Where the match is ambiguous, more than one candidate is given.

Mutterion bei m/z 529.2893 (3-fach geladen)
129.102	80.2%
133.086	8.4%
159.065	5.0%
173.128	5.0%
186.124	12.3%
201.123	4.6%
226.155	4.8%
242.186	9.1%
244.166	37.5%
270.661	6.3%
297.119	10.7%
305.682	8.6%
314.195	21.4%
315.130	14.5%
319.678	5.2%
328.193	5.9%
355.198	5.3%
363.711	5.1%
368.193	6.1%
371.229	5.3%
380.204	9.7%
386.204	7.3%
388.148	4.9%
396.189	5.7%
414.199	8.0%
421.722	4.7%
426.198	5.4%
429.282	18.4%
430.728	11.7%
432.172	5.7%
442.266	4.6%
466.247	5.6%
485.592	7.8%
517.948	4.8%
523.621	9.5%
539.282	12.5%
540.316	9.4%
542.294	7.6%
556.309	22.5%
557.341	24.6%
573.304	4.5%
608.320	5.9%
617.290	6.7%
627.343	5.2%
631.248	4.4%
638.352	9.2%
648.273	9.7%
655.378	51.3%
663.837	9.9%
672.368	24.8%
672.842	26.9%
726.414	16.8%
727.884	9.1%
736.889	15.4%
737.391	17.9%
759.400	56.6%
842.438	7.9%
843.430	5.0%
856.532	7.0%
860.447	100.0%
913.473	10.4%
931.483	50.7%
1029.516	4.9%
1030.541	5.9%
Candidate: LKEANVATSDQGKPK
Probability correct: 0.99
Mods: none | Formula: C67H116N20O24 | Theoretical neutral mass: 1584.8471 Da | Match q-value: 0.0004 | Precursor neutral mass: 1584.846 Da | Order not fixed by the main ion series: G12-K13, P14-K15
Ions assigned: 244.166 = y(2); 429.282 = y(4); 557.341 = y(5); 672.368 = y(6); 759.400 = y(7); 380.204 = y(7)++; 860.447 = y(8); 430.728 = y(8)++; 931.483 = y(9); 466.247 = y(9)++; 608.320 = y(12)++; 672.842 = y(13)++; 736.889 = y(14)++; 242.186 = b(2); 371.229 = b(3); 442.266 = b(4); 556.309 = b(5); 655.378 = b(6); 328.193 = b(6)++; 726.414 = b(7); 363.711 = b(7)++; 1029.516 = b(10); 129.102 = y(1)-H2O; 226.155 = y(2)-H2O; 540.316 = y(5)-NH3; 270.661 = y(5)-NH3++; 842.438 = y(8)-H2O; 421.722 = y(8)-H2O++; 913.473 = y(9)-H2O; 663.837 = y(13)-H2O++; 727.884 = y(14)-H2O++; 539.282 = b(5)-NH3; 638.352 = b(6)-NH3; 319.678 = b(6)-NH3++; 355.198 = b(7)-NH3++; 186.124 = internal GK; 297.119 = internal EAN-H2O; 315.130 = internal EAN; 386.204 = internal NVAT; 388.148 = internal SDQG; 414.199 = internal EANV; 432.172 = internal TSDQ; 737.391 = y(14)++ iso1

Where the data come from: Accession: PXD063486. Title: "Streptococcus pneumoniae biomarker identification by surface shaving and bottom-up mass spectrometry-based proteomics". Source organism: Streptococcus pneumoniae. Conditions of this sample: strain: CCUG 17113; material: intact cells (surface-shaved peptides); medium: Columbia agar with 5% horse blood; time: 18 h (stationary phase); extract: trypsin surface shaving; method: Orbitrap Fusion Lumos, DDA. Digestion was done with trypsin.